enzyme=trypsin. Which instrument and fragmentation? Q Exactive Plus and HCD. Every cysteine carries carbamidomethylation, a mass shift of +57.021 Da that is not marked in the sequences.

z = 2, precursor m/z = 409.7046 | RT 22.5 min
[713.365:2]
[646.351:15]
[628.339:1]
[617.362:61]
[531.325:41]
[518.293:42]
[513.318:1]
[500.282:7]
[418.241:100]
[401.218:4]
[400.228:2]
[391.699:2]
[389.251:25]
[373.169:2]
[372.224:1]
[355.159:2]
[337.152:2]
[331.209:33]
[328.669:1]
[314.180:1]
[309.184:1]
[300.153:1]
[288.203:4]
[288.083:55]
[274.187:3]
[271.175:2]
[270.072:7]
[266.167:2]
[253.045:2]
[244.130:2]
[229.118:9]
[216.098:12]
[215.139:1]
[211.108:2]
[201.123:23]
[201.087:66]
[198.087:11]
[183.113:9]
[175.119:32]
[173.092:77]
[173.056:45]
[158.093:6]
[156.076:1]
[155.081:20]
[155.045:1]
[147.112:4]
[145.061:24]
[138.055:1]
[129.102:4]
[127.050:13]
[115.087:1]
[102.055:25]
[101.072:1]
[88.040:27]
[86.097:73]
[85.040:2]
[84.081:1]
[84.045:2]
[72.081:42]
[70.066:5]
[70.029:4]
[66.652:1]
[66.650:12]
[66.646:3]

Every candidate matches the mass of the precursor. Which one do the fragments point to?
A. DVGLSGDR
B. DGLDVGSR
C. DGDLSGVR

C
Matching b and y ions: 1 for A, 4 for B and 9 for C.

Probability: 99%
Peak labels: y4 = 418.241 | Imm-L/I = 86.097 | b3 = 288.083 | b2 = 173.056 | Imm-V = 72.081 | y5 = 531.325 | y3 = 331.209 | y1 = 175.119 | a1 = 88.040 | a2 = 145.061 | internal LS = 201.123 | y6 = 646.351 | internal LS-H2O = 183.113 | internal DL = 229.118 | b3-H2O = 270.072 | y1-NH3 = 158.093 | y4-NH3 = 401.218 | y2 = 274.187 | internal SGV = 244.130 | internal GDLS = 373.169 | y4-H2O = 400.228 | y5^2 = 266.167 | b2-H2O = 155.045 | y6-H2O = 628.339 | y3-NH3 = 314.180 | y5-H2O = 513.318
Looks chimeric with: AEVETLR/2 at m/z 409.22, with b2 = 201.087 | y2 = 288.203 | b3 = 300.153 | y3 = 389.251 | y4 = 518.293 | y5 = 617.362